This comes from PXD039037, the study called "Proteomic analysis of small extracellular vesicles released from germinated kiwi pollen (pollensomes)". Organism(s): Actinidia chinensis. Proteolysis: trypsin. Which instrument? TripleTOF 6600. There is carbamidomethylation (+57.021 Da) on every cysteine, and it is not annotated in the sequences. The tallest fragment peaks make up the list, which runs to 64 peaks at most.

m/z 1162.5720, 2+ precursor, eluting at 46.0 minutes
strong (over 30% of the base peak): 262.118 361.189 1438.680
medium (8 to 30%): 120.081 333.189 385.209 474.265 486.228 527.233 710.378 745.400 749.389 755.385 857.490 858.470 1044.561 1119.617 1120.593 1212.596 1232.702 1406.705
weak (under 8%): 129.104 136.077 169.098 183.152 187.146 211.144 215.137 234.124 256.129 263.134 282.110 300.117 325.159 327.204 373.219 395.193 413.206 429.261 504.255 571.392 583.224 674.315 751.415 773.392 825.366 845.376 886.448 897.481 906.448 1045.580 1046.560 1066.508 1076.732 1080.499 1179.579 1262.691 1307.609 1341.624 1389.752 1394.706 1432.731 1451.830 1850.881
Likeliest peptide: FNVIPDSIPEWVFEFMPTR
ID confidence: 0.99
Modified residues: none; Formula: C111H158N24O29S; Monoisotopic mass: 2323.1347 Da; Mass error: -2.3 ppm; Cleavages seen: 9 of 18; Precursor neutral mass: 2323.129 Da; Order taken from the database: F1-N2, P5-S7, W11-F15, P17-R19
Peak labels: 120.081 (imm(F)), 211.144 (int. IP), 234.124 (a2), 262.118 (b2), 282.110 (int. PDS-H2O), 300.117 (int. PDS), 327.204 (int. NVI), 333.189 (a3), 361.189 (b3), 373.219 (y3), 413.206 (int. IPDS), 474.265 (b4), 504.255 (y4), 755.385 (b7-H2O), 773.392 (b7), 1212.596 (y9), 1341.624 (y10), 1438.680 (y11), 1850.881 (y15)